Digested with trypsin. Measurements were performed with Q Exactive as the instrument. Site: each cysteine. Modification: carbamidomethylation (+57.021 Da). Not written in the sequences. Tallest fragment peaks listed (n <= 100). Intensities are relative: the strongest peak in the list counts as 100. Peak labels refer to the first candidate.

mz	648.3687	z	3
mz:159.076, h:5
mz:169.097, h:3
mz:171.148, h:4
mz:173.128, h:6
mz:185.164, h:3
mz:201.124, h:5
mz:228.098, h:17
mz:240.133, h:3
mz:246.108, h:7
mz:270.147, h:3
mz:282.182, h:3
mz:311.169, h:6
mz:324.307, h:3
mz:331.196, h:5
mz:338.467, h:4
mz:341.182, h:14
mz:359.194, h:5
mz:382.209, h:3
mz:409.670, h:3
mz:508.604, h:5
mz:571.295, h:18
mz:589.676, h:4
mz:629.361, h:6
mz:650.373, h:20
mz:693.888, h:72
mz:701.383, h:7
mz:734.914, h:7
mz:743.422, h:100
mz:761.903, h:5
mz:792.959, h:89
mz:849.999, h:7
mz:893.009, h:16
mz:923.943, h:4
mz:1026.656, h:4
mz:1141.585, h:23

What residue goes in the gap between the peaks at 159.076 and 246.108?
The separation is 87.032, consistent with serine (S) at residue mass 87.032.

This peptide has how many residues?
19 amino acid residues.

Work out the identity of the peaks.
y6 = 629.361; y12^2 = 650.373; y13^2 +S = 693.888; y14^2 +V = 743.422; y15^2 +V = 792.959; y17^2 +SI = 893.009; b2 +AS = 159.076; b3 +S = 246.108; b4 +I = 359.194; b8 = 701.383; y14-NH3^2 = 734.914; b3-H2O = 228.098; b4-H2O = 341.182; a4 = 331.196; internal SI-CO = 173.128; internal SI = 201.124; internal PVGQ = 382.209

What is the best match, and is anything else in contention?
ASSIVVSGTDLKRPVGQTK (almost certain)

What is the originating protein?
Fumarylacetoacetase (fah-1, Q94272), residues 164 to 182.